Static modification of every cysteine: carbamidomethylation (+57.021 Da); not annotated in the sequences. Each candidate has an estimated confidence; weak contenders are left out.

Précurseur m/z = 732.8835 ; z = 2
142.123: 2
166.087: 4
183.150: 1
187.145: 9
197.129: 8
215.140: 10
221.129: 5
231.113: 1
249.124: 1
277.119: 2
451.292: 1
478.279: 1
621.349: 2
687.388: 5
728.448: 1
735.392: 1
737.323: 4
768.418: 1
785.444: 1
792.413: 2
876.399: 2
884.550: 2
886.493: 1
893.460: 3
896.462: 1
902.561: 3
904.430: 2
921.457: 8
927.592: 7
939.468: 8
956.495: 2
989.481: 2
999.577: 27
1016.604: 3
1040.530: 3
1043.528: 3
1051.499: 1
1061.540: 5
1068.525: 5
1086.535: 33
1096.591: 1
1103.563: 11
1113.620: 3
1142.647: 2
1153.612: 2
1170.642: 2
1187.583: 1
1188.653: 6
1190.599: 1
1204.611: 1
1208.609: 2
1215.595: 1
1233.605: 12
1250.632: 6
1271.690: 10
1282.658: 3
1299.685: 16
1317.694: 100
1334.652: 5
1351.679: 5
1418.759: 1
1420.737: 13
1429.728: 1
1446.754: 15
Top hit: ITFPIRRDNGEF - 0.99
Monoisotopic mass: 1463.7521 Da | Precursor error: +0.2 ppm | Explained intensity: 47% | Bond coverage: 9 of 11 | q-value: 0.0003 | Species: Caenorhabditis elegans | Order not shown by the fragments: P4-R6
Annotation:
m/z 166.09: y1
m/z 187.15: a2
m/z 197.13: b2-H2O
m/z 215.14: b2
m/z 221.13: int(TF-CO)
m/z 231.11: int(TF-H2O)
m/z 249.12: int(TF)
m/z 277.12: y2-H2O
m/z 728.45: b6
m/z 737.32: y6
m/z 876.40: y7-NH3
m/z 884.55: b7
m/z 989.48: y8-NH3
m/z 999.58: b8
m/z 1086.54: y9-NH3
m/z 1096.59: b9-NH3
m/z 1103.56: y9
m/z 1113.62: b9
m/z 1142.65: a10
m/z 1153.61: b10-NH3
m/z 1170.64: b10
m/z 1233.61: y10-NH3
m/z 1250.63: y10
m/z 1271.69: a11
m/z 1282.66: b11-NH3
m/z 1299.69: b11
m/z 1334.65: y11-NH3
m/z 1351.68: y11

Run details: The specimen is from Caenorhabditis elegans. Conditions of this sample: strain: syp-4::ha(ie29); gfp::cosa-1(meIs8); genotype: HA-tagged SYP-4, GFP-tagged COSA-1; material: meiotic nuclei from germline; time: young adult (48 hours after L1); medium: peptone-enriched nematode growth medium with E. coli OP50; treatment: bait: anti-HA antibody (SYP-4::HA); extract: anti-HA immunoprecipitation, in-gel digestion. Protease for the digest: chymotrypsin.